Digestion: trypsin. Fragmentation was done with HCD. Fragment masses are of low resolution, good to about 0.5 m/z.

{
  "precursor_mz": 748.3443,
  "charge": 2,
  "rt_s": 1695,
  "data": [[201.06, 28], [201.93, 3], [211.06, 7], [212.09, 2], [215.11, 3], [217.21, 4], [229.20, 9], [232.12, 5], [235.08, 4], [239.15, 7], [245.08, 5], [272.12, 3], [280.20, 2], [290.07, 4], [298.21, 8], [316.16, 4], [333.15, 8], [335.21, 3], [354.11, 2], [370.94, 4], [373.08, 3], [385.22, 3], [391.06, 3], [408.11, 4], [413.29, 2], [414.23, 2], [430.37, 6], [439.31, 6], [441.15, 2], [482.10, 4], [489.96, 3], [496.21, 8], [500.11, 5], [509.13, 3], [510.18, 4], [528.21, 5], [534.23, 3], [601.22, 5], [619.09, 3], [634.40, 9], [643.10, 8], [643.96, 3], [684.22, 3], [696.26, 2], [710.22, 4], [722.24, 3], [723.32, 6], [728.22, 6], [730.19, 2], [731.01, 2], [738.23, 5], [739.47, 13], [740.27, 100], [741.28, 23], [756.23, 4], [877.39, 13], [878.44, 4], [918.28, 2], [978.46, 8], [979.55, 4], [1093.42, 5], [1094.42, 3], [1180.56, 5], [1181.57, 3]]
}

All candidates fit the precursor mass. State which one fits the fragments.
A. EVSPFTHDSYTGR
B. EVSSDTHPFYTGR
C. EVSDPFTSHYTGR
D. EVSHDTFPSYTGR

B; EVSSDTHPFYTGR. For the b and y ions, the match counts are 9 for A, 18 for B, 9 for C and 10 for D.

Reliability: 0.99
Assigned peaks:
201.06: a2
211.06: b2-H2O
215.11: y2-NH3
229.20: b2
232.12: y2
298.21: b3-H2O
333.15: y3
385.22: b4-H2O
496.21: y4
500.11: b5-H2O
601.22: b6-H2O
634.40: y11²⁺
643.10: y5
643.96: y5 iso1
722.24: y6-H2O
723.32: y6-NH3
738.23: b7-H2O
739.47: precursor-H2O²⁺
740.27: y6
741.28: y6 iso1
756.23: b7
877.39: y7
878.44: y7 iso1
978.46: y8
979.55: y8 iso1
1093.42: y9
1094.42: y9 iso1
1180.56: y10
1181.57: y10 iso1